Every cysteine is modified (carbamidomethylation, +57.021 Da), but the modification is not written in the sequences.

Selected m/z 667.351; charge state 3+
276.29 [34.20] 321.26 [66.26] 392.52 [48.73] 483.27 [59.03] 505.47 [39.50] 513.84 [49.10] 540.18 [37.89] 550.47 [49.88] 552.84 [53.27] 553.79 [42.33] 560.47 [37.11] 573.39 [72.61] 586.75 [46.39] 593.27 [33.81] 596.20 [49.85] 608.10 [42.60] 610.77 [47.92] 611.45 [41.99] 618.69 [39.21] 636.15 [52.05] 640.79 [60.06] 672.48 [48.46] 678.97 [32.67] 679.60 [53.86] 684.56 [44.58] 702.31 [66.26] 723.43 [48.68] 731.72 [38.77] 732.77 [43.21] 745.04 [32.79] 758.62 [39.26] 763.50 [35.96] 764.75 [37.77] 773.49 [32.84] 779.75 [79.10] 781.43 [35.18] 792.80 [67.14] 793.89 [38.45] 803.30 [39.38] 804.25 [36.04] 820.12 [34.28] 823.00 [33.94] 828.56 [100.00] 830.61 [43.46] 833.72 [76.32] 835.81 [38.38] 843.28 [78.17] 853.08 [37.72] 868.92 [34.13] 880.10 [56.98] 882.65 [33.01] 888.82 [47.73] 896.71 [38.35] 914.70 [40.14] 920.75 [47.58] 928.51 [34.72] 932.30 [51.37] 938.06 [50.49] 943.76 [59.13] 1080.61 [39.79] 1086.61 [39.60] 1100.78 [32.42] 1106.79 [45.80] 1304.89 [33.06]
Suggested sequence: HSQAVEELADQLEQTK[Label:13C(6)15N(2)]R[Label:13C(6)15N(4)] - near certain, 99%
PTMs: a heavy SILAC label on K16 and a heavy SILAC label on R17 | Cleavages seen: 10 of 16 | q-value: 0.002 | Organism: Mus musculus | Residues whose order the peaks leave open: Q3-E7, Q14-T15, K16-R17
Annotation: 321.26 y2; 550.47 y4; 679.60 y5; 792.80 y6; 920.75 y7; 1106.79 y9; 610.77 y10^2; 888.82 y15^2; 932.30 y16^2; 781.43 b7; 483.27 b9^2; 1080.61 b10; 793.89 y6 M+1

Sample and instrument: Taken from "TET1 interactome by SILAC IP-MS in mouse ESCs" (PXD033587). Derived from Mus musculus. The sample: material: embryonic stem cells; silac mix: empty vector IP (light) vs Tet1 FLAG IP (heavy). The enzyme used for digestion was trypsin. The fragmentation method was CID, and the measurements were made on LTQ Orbitrap Velos. Fragment tolerance: 0.5 m/z.